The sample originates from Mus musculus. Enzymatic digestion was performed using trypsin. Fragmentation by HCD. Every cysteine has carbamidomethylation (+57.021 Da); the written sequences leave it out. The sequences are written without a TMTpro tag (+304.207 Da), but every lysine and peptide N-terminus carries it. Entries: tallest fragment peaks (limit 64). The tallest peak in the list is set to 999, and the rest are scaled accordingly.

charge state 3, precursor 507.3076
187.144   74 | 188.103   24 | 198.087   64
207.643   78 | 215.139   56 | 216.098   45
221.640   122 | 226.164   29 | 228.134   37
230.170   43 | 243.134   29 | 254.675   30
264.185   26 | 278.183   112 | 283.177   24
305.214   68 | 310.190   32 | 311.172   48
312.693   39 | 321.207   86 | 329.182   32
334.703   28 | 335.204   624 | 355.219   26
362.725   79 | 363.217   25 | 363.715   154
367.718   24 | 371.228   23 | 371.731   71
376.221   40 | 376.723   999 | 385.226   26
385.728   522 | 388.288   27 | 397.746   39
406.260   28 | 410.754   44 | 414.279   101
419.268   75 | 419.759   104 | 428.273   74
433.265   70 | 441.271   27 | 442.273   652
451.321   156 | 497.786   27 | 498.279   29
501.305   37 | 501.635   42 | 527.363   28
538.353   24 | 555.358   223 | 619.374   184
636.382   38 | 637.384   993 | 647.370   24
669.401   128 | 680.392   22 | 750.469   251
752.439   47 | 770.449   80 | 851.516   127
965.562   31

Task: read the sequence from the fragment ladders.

Precursor m/z 507.3076 at 3+ works out to 1518.901 Da neutral mass.

y ions, from the C-terminus, starting at water plus a proton (19.018):
y1 451.321: +432.303 = K(+304.21)
y ion 637.384: +186.063 = a gap that could be W, or A + D, or E + G
y ion 750.469: +113.085 = L/I
y ion 851.516: +101.047 = T
y ion 965.562: +114.046 = N
From the last y ion to the whole peptide (MH+): 554.35 = a gap that could be H + L/I, after taking off the terminal +304.21

Start at 1.007 (a proton) and follow the b series from the N-terminus:
b1 442.273: +441.266 = H with the terminal +304.21
b2 555.358: +113.085 = L/I
b3 669.401: +114.043 = N
b4 770.449: +101.048 = T

From these steps alone: HLNTL<gap 186.063>K. Leu and Ile weigh the same, so both are written L.

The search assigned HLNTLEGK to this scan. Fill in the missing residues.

EG weighs 186.064, for the gap of 186.063.
Whole peptide: calculated 1518.902 Da, measured 1518.901.

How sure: confident
Marked peaks: [(187.144, "internal TL-CO"), (188.103, "internal NT-CO"), (198.087, "internal NT-H2O"), (215.139, "internal TL"), (216.098, "internal NT"), (221.640, "b(1)++"), (226.164, "y(1)++"), (228.134, "internal LN"), (243.134, "internal LE"), (254.675, "y(2)++"), (278.183, "b(2)++"), (305.214, "intact tag"), (310.190, "y(3)-H2O++"), (311.172, "internal LNT-H2O"), (329.182, "internal LNT"), (335.204, "b(3)++"), (376.723, "b(4)-H2O++"), (385.728, "b(4)++"), (414.279, "a(1)+"), (433.265, "b(5)-H2O++"), (442.273, "b(1)+"), (451.321, "y(1)+"), (497.786, "b(6)-H2O++"), (498.279, "b(6)-NH3++"), (501.305, "prec-H2O+++"), (501.635, "prec-NH3+++"), (527.363, "a(2)+"), (555.358, "b(2)+"), (619.374, "y(3)-H2O+"), (637.384, "y(3)+"), (669.401, "b(3)+"), (750.469, "y(4)+"), (752.439, "b(4)-H2O+"), (770.449, "b(4)+"), (851.516, "y(5)+"), (965.562, "y(6)+")]